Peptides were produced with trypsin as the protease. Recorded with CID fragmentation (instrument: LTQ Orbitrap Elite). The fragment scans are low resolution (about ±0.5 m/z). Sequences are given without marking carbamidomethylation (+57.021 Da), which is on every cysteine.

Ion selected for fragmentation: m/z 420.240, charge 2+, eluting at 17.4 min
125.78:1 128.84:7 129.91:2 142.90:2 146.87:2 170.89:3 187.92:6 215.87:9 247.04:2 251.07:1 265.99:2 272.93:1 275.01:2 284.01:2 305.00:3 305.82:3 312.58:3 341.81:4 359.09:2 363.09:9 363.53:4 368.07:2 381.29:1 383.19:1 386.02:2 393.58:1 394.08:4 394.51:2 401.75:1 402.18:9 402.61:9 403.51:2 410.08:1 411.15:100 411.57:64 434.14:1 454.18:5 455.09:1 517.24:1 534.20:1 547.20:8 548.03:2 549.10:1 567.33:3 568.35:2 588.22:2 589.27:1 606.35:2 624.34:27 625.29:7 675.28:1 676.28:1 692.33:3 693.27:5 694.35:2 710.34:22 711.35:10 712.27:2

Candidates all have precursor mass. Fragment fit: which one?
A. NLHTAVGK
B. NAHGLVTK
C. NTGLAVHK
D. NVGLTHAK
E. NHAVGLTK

Option C.

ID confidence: 99%
Peaks accounted for:
- 411.15: prec-18(2+)
- 624.34: y6
- 363.09: y7(2+)
- 215.87: b2
- 625.29: y6 iso1
- 454.18: y4
- 693.27: b7
- 567.33: y5
- 312.58: y6(2+)
- 284.01: y2
- 694.35: b7 iso1
- 568.35: y5 iso1
- 455.09: y4 iso1